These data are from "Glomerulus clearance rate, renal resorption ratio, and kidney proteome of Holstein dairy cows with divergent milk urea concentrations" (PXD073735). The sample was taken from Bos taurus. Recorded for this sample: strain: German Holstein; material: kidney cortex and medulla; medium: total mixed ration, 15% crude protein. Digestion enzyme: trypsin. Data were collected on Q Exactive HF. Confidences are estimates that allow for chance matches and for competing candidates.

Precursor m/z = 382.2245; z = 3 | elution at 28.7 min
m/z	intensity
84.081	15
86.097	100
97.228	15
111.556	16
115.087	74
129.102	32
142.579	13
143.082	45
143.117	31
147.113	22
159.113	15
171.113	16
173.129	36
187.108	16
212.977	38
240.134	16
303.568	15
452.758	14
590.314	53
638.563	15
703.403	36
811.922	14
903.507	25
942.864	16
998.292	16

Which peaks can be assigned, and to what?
{"147.113": "y1 +K", "590.314": "y5", "703.403": "y6 +L", "903.507": "y8 +SL", "143.082": "b2 +AA", "129.102": "y1-H2O", "115.087": "a2", "143.117": "internal AV-CO", "159.113": "internal VS-CO", "171.113": "internal AV", "187.108": "internal VS", "84.081": "imm. K-NH3", "86.097": "imm. L/I"}

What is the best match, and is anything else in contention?
AAVSLLGEEKK (confidence 0.99)

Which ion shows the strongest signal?
m/z 86.097 represents imm. L/I, namely the immonium ion of leucine or isoleucine.

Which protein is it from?
Receptor expression-enhancing protein 5 (REEP5, Q29RM3), residues 177 to 187.